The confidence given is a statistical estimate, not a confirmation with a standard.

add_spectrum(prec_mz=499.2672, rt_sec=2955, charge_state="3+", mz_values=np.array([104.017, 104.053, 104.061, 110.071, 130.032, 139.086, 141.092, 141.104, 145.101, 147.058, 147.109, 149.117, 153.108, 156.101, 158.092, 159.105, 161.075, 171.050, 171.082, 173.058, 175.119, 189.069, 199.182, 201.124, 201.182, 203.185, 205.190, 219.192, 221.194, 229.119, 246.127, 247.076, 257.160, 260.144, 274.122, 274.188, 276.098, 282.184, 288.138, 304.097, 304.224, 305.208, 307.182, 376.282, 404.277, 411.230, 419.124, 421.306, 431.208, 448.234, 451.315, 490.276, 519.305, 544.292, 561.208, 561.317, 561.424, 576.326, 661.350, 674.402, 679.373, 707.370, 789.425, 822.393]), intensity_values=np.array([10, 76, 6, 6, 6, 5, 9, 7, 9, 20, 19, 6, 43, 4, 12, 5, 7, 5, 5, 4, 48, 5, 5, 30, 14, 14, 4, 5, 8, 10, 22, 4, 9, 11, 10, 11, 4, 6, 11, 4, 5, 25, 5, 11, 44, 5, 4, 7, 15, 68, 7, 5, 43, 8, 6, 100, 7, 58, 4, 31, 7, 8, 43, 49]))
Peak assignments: 175.119 (y1 +R) | 274.188 (y2 +V) | 448.234 (y3 +C(+71.04)) | 561.317 (y4 +L) | 674.402 (y5 +I) | 789.425 (y6 +D) | 404.277 (b1 +(+304.21)-V) | 519.305 (b2 +D) | 576.326 (b3 +G) | 707.370 (b4 +M) | 822.393 (b5 +D) | 158.092 (y1-17) | 257.160 (y2-17) | 431.208 (y3-17) | 544.292 (y4-17) | 376.282 (a1) | 679.373 (a4) | 161.075 (int. GM-28) | 189.069 (int. GM) | 201.124 (int. DI-28) | 229.119 (int. DI) | 246.127 (int. C(+71.04)V-28) | 247.076 (int. MD) | 260.144 (int. LC(+71.04)-28) | 274.122 (int. C(+71.04)V) | 288.138 (int. LC(+71.04)) | 304.097 (int. DGM) | 419.124 (int. DGMD) | 104.053 (immonium M)
First choice: (+304.21)-VDGMDILC(+71.04)VR (fairly high)
Mods: an iTRAQ 8-plex tag on the N-terminus and propionamide on C8 | Chemical formula: C56[13C]7H110N17[15N]O19S2 | Monoisotopic mass: 1494.7841 Da | Share of listed intensity explained: 71% | Bonds covered: 9 of 9 | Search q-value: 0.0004 | Order not shown by the fragments: none

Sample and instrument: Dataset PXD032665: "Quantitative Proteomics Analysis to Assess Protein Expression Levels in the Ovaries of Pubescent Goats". Derived from Capra hircus. Conditions of this sample: strain: Anhui white goat; material: ovary; itraq mix: prepubertal and pubertal ovaries. For digestion, trypsin was used. These spectra were measured on Q Exactive HF.